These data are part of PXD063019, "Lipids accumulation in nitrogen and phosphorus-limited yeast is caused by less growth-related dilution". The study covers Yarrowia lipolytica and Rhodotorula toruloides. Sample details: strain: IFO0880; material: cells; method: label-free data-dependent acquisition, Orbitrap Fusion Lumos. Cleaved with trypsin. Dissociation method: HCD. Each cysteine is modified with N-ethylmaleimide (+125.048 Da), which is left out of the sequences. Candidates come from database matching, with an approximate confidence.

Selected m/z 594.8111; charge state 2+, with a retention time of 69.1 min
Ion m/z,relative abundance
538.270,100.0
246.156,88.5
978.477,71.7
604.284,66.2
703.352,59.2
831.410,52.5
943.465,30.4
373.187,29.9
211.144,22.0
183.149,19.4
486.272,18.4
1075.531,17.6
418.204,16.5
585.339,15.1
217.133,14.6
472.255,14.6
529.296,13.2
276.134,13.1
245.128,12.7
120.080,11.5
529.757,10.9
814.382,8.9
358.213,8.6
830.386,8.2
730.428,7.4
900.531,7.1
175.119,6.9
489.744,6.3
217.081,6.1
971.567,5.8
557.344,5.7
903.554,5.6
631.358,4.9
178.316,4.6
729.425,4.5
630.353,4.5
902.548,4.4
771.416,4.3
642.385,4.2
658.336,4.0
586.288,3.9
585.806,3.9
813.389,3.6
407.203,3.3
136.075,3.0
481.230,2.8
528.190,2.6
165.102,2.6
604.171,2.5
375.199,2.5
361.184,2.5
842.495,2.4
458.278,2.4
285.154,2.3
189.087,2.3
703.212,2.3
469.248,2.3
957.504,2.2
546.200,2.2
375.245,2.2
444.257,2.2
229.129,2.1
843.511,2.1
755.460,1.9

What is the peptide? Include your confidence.
LPFQVWGDAR
Est. probability: 99%
Other contenders: -

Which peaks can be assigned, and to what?
175.119 is y1+, 246.156 is y2+, 361.184 is y3+, 418.204 is y4+, 604.284 is y5+, 703.352 is y6+, 831.410 is y7+, 978.477 is y8+, 489.744 is y8++, 1075.531 is y9+, 538.270 is y9++, 211.144 is b2+, 358.213 is b3+, 486.272 is b4+, 585.339 is b5+, 771.416 is b6+, 943.465 is b8+, 229.129 is y2-NH3+, 814.382 is y7-NH3+, 407.203 is y7-H2O++, 481.230 is y8-NH3++, 529.757 is y9-NH3++, 469.248 is b4-NH3+, 183.149 is a2+, 458.278 is a4+, 557.344 is a5+, 585.806 is p-H2O++, 217.133 is int(PF-CO), 245.128 is int(PF), 276.134 is int(FQ), 373.187 is int(PFQ), 472.255 is int(PFQV), 658.336 is int(PFQVW), 120.080 is Imm-F

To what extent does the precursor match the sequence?
The mass error is -0.9 ppm, as the calculated m/z is 594.8116.

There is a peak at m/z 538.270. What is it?
The ion at m/z 538.270 is y9++, corresponding to the last 9 residues (PFQVWGDAR), charge 2+.

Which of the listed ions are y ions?
y1, y2, y3, y4, y5, y6, y7, y8 and y9.